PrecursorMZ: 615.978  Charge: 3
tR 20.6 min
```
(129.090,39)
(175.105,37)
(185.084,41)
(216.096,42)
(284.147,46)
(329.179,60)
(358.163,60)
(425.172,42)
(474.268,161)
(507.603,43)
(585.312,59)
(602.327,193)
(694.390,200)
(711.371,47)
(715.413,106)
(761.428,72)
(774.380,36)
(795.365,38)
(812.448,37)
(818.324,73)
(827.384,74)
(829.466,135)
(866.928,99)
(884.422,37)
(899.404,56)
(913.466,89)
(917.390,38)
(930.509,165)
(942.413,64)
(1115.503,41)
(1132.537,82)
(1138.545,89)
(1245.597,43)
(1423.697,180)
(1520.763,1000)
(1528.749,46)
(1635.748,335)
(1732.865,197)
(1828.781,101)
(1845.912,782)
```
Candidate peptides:
1) LPDPSGQWRDTRVYGV [90%]
Molecular formula: C82H124N24O25
Monoisotopic mass: 1844.9169 Da
Matched intensity: 60%
Bond coverage: 6 of 15
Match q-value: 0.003
Order not fixed by the main ion series: S5-D10, T11-Y14, G15-V16
Identified fragments: 175.105 y2, 474.268 y8-H2O++, 694.390 y6, 827.384 b14-H2O++, 866.928 y15++, 1423.697 y12, 1520.763 y13, 1635.748 y14, 1732.865 y15, 1845.912 prec

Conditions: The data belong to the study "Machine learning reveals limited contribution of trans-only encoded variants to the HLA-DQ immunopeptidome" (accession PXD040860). The sample derives from Homo sapiens. Recorded for this sample: run type: fraction series; strain: IHW09093; material: HLA-homozygous B lymphoblastoid cells; medium: RPMI with 15% fetal bovine serum and sodium pyruvate; extract: HLA-DQ-bound peptides (SPVL3 antibody affinity eluate); fraction: RP-HPLC fraction 21. Digestion: none; peptides measured without protease treatment. The spectra were recorded on TripleTOF 5600.